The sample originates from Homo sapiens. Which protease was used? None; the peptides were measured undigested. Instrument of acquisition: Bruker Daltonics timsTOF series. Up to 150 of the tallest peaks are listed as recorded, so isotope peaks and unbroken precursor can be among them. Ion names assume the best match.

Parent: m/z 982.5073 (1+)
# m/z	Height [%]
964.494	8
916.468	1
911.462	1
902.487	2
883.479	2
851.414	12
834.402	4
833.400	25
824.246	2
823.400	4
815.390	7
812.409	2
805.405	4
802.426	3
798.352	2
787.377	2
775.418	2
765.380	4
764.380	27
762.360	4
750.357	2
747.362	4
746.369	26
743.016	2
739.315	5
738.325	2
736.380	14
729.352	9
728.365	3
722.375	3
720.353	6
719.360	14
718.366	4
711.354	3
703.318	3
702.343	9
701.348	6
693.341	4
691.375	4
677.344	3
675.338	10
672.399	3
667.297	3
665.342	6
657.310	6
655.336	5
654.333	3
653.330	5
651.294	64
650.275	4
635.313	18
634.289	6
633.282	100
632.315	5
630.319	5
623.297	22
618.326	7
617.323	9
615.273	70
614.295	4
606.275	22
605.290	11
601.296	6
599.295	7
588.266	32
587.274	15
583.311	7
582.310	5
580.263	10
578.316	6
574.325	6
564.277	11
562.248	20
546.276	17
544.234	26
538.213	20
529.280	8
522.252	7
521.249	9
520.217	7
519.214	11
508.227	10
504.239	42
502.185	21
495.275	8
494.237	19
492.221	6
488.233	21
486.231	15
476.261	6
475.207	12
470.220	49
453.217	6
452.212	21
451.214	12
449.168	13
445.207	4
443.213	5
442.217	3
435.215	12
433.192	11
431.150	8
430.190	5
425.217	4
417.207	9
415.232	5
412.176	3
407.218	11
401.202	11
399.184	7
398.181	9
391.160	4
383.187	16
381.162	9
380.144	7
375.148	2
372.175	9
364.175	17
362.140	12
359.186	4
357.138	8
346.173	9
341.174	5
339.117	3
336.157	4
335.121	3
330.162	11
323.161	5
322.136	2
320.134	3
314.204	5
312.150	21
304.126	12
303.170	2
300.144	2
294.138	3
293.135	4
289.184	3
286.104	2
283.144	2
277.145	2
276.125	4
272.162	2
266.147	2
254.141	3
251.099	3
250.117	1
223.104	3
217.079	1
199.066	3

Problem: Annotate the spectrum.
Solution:
| m/z | ion |
|---|---|
| 495.275 | y4 |
| 582.310 | y5 +S |
| 217.079 | b2 +ES |
| 330.162 | b3 +I |
| 401.202 | b4 +A |
| 488.233 | b5 +S |
| 651.294 | b6 +Y |
| 764.380 | b7 +L |
| 851.414 | b8 +S |
| 314.204 | y3-H2O |
| 383.187 | b4-H2O |
| 470.220 | b5-H2O |
| 633.282 | b6-H2O |
| 746.369 | b7-H2O |
| 833.400 | b8-H2O |
| 623.297 | a6 |
| 736.380 | a7 |
| 964.494 | prec-H2O |
| 272.162 | int. SIA |
| 304.126 | int. ASY-H2O |
| 322.136 | int. ASY |
| 359.186 | int. SIAS |
| 435.215 | int. IASY |
| 451.214 | int. SYLS |
| 634.289 | b6-H2O 13C |
| 747.362 | b7-H2O 13C |
| 765.380 | b7 13C |
| 834.402 | b8-H2O 13C |

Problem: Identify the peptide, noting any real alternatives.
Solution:
1. ESIASYLSL (prob. 99%)

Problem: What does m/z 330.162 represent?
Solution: m/z 330.162 = b3; the first 3 residues (ESI), charge 1+.

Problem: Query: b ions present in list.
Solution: b2, b3, b4, b5, b6, b7 and b8.